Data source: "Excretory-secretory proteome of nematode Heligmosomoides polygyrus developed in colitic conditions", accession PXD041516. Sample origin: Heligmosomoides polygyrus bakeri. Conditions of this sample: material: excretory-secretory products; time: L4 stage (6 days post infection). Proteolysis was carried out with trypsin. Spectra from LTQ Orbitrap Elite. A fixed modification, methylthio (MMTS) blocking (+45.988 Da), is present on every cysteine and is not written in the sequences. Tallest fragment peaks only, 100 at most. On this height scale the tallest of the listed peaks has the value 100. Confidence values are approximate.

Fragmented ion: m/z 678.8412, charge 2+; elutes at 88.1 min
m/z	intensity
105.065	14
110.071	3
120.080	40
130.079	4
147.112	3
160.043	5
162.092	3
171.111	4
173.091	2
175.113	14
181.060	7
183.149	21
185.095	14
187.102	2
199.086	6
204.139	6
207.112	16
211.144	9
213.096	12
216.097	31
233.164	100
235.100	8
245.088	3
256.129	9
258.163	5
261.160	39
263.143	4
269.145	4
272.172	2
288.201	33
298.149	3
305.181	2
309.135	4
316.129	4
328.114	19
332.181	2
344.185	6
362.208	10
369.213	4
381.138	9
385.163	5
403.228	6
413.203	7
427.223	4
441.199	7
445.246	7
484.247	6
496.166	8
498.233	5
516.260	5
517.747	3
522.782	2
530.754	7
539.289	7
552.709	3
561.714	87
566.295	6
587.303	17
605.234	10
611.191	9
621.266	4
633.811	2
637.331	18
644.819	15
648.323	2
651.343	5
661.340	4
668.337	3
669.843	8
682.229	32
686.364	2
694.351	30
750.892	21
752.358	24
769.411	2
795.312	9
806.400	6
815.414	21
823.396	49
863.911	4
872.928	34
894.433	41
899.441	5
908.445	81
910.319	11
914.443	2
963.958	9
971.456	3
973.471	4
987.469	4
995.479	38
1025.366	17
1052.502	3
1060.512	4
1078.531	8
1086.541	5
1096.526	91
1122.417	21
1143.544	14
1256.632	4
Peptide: FITTAADAYDLR
P(correct): 0.99
Mods: none
Calculated monoisotopic mass: 1355.6721 Da
Matched intensity: 38%
Bonds covered: 9 of 11
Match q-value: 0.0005
Precursor neutral mass: 1355.668 Da
Interpreted peaks:
y2 288.201
y3 403.228
y4 566.295
y5 637.331
y6 752.358
y7 823.396
y8 894.433
y9 995.479
y10 1096.526
b2 261.160
b3 362.208
b4-H2O 445.246
a2 233.164
precursor-H2O++ 669.843
imm. F 120.080